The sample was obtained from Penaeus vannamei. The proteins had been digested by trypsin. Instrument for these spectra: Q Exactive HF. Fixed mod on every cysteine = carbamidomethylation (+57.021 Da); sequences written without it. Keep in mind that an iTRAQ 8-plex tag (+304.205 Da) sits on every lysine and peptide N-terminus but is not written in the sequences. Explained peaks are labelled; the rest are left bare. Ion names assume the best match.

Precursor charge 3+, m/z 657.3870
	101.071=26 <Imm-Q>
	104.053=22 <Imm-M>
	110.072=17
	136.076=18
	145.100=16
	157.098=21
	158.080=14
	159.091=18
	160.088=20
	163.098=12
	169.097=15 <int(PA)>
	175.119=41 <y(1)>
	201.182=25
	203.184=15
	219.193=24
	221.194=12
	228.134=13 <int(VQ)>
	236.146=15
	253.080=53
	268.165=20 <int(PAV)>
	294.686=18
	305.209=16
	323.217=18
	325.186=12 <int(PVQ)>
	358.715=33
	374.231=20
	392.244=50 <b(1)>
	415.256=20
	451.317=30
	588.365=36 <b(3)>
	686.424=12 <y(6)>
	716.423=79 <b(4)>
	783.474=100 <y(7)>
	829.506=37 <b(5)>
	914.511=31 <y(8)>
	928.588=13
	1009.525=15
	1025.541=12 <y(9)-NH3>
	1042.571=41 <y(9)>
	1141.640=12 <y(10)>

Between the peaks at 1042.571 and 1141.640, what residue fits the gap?
The distance between the peaks is 99.069, which fits the residue mass of valine (V), 99.068.

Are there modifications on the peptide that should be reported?
No modifications to list.

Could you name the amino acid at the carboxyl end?
R, that is, arginine.

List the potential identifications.
SPVQLVQMPAVIVER
Posterior probability: 99%

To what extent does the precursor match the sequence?
The error is +2.8 ppm, given a calculated m/z of 657.3852.

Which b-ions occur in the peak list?
b1, b3, b4 and b5.

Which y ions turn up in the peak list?
y1, y6, y7, y8, y9 and y10.